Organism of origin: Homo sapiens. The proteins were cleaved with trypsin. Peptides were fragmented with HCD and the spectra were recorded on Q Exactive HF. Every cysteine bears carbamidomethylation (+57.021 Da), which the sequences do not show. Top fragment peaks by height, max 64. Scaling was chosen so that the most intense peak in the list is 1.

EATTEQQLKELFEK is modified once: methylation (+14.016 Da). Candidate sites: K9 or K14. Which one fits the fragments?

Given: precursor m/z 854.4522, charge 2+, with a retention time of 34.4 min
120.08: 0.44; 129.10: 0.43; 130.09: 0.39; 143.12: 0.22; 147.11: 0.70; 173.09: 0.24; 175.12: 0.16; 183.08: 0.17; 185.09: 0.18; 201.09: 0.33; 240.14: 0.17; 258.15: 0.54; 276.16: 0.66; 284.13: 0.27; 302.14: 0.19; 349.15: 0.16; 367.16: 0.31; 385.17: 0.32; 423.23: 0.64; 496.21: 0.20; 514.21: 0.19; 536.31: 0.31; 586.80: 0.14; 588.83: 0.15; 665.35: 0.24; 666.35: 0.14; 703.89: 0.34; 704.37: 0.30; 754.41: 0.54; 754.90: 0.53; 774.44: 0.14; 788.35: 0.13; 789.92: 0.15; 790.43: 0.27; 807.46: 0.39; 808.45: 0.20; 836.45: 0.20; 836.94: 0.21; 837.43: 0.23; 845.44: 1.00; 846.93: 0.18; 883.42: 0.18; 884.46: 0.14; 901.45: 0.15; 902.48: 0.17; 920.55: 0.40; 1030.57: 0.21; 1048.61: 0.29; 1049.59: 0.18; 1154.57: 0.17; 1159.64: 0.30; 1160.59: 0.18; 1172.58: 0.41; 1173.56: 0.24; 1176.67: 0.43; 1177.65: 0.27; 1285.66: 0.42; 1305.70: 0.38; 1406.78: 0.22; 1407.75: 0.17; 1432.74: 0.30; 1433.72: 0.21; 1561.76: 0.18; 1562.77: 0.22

The evidence from y1+ at 147.11, y2+ at 276.16 and y3+ at 423.23 fits K9 and not K14. K9 carries the modification: EATTEQQLK[+14.0157]ELFEK.

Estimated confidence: 0.90
Fragment assignments: 845.44 parent-H2O++ | 147.11 y1+ | 276.16 y2+ | 423.23 y3+ | 258.15 y2-H2O+ | 754.41 y12++ | 120.08 immonium F | 1176.67 y9+ | 129.10 y1-H2O+ | 1285.66 b11+ | 1172.58 b10+ | 920.55 y7+ | 807.46 y6+ | 130.09 y1-NH3+ | 1305.70 y10+ | 703.89 y11++ | 201.09 b2+ | 385.17 b4-H2O+ | 536.31 y4+ | 1159.64 y9-NH3+ | 1432.74 b12+ | 1048.61 y8+ | 790.43 y6-NH3+ | 284.13 b3-H2O+ | 665.35 y5+ | 173.09 a2+ | 1406.78 y11+ | 1562.77 b13+ 13C | 1030.57 y8-H2O+ | 514.21 b5-H2O+ | 302.14 b3+ | 883.42 b8-H2O+ | 1561.76 b13+ | 183.08 b2-H2O+ | 1154.57 b10-H2O+ | 789.92 y13++ | 901.45 b8+ | 588.83 y9++ | 586.80 b10++ | 788.35 b7+